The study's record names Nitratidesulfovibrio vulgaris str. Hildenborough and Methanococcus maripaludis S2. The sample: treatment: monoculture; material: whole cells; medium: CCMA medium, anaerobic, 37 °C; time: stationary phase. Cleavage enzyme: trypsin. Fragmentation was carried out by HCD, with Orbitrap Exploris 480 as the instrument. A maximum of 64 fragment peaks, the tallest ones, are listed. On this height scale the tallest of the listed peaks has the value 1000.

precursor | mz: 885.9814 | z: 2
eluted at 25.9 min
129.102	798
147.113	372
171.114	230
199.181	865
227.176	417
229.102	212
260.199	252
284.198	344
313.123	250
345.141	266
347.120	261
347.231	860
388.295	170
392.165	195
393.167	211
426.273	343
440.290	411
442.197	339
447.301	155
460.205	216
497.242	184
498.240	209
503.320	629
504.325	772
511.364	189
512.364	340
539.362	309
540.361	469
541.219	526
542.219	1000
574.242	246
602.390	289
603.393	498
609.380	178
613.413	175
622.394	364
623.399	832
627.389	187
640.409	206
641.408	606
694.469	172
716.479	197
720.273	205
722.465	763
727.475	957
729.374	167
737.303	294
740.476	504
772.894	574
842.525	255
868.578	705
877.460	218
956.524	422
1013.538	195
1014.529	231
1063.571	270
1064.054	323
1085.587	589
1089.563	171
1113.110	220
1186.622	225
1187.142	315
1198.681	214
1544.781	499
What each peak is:
m/z 129.102: y1-H2O+
m/z 147.113: y1+
m/z 199.181: a2+
m/z 227.176: b2+
m/z 260.199: y2+
m/z 347.120: internal-SGSD
m/z 388.295: y3+
m/z 727.475: y6+
m/z 729.374: y13++
m/z 772.894: y14++
m/z 877.460: prec-NH3++
m/z 1085.587: y9+
m/z 1198.681: y10+
m/z 1544.781: y14+
Putative peptide: LISGSDIENDPELKLK
Confidence: very high
Calculated monoisotopic mass: 1769.9411 Da
Error: +4.0 ppm
Bonds covered: 8 of 15
From protein: DNA ligase (lig, Q6LYM1)
Taxon: Methanococcus maripaludis
Neutral mass: 1769.948 Da
Order not shown by the fragments: G4-D6, E8-D10, P11-L13